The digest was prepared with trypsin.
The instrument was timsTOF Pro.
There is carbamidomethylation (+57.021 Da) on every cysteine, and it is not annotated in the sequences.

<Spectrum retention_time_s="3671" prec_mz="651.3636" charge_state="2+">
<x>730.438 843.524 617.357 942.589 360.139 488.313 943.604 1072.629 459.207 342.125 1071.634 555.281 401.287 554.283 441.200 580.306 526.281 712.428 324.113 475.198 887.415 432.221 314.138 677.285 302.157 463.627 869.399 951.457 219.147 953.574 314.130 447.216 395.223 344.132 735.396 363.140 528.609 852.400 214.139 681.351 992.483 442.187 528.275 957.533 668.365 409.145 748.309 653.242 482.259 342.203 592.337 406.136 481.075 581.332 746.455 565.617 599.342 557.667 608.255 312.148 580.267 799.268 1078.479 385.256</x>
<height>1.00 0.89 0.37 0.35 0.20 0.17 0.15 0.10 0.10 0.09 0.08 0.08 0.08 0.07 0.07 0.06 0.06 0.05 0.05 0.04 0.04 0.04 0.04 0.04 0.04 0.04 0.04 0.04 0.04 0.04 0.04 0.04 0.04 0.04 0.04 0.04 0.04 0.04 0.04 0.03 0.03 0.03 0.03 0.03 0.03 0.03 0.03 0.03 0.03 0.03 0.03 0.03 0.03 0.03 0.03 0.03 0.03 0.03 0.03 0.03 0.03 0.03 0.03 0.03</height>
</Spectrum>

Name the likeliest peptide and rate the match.
ETEVILESILR - 99%

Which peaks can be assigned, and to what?
342.125 → b3-18
342.203 → internal EVI
360.139 → b3
401.287 → y3
441.200 → b4-18
459.207 → b4
488.313 → y4
554.283 → b5-18
599.342 → y5-18
617.357 → y5
712.428 → y6-18
730.438 → y6
843.524 → y7
942.589 → y8
1071.634 → y9
1072.629 → y9+i

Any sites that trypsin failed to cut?
No.

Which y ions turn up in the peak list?
y3, y4, y5, y6, y7, y8 and y9.

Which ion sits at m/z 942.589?
Assignment for m/z 942.589: y8, i.e. the last 8 residues (VILESILR), charge 1+.